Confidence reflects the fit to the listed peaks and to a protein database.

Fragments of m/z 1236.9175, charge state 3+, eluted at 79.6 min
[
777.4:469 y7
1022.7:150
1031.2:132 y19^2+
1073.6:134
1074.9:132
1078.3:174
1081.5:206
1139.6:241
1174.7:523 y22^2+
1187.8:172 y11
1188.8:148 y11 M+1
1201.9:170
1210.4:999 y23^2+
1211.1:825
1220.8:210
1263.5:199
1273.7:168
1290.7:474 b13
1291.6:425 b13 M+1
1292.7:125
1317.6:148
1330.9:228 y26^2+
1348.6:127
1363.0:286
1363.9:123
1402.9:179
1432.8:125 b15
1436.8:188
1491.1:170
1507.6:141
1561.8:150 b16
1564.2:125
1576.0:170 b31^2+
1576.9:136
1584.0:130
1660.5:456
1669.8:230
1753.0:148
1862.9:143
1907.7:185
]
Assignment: ALDGYTAEEVAAVAAESGSLQDEDEDPVVFASVTPR
Probability correct: 60%
Alternative assignments: something unlisted (40%)

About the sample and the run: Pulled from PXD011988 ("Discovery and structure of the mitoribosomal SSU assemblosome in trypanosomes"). The sample under study is from Trypanosoma brucei brucei TREU927. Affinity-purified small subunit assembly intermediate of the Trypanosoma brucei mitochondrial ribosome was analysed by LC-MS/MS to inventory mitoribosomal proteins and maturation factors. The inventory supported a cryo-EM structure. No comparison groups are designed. The sample: strain: TREU927; material: affinity-purified mitoribosomal small subunit assembly intermediate. Proteolytic enzyme: trypsin. These spectra were measured on LTQ Orbitrap Elite. The fragment scans are low resolution (about ±0.5 m/z).